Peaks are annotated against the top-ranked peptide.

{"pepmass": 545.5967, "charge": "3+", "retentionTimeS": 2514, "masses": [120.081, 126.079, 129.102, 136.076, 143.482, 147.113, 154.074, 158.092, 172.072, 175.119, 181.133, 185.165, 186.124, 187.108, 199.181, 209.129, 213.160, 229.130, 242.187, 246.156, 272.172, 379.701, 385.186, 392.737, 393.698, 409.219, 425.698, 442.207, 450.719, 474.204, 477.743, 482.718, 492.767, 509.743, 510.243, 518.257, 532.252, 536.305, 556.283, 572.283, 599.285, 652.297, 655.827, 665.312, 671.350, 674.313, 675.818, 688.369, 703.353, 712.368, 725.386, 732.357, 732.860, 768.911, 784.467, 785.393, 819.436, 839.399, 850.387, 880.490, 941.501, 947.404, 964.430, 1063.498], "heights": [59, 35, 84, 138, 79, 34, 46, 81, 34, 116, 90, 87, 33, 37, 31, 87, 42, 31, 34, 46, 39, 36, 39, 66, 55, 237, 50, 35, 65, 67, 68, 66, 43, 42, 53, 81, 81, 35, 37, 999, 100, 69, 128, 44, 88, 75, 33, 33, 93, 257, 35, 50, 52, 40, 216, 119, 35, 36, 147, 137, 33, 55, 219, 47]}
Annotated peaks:
* 572.283 = y(4)
* 409.219 = y(3)
* 964.430 = b(8)
* 850.387 = b(7)
* 136.076 = imm Y
* 785.393 = y(6)
* 175.119 = y(1)
* 703.353 = b(6)
* 671.350 = y(5)
* 532.252 = b(9)(2+)
* 158.092 = y(1)-NH3
* 474.204 = b(8)-NH3(2+)
* 482.718 = b(8)(2+)
* 120.081 = imm F
* 947.404 = b(8)-NH3
* 732.860 = y(11)(2+) 13C
* 732.357 = y(11)(2+)
* 425.698 = b(7)(2+)
* 1063.498 = b(9)
* 246.156 = y(2)
* 556.283 = b(5)
* 172.072 = b(2)
* 675.818 = y(10)(2+)
* 229.130 = y(2)-NH3
Interpretation: GNLRDFM(ox)NVYYAR [0.99]
Mods: oxidation on M7; Theoretical neutral mass: 1633.7671 Da; Precursor mass error: +0.7 ppm; Share of listed intensity explained: 53%; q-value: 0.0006; Observed mass: 1633.768 Da; Order taken from the database: G1-N2, R4-D5

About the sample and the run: Digestion protease: trypsin. Mass spectrometer: Orbitrap Ascend.